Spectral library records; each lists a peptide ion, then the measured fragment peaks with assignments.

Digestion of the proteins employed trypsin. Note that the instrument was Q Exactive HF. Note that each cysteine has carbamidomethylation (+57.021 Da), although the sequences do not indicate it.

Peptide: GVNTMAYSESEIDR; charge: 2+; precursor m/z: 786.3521
157.095 7 b2
171.075 6
175.118 26 y1
181.097 5
198.086 10 int NT-H2O
216.097 14 int NT
372.185 7 b4
403.228 7 y3
619.301 11 y5
746.402 8
748.353 9
835.374 47 y7
998.444 70 y8
1069.472 100 y9
1200.505 24 y10
1301.570 11 y11
Probability correct: 0.99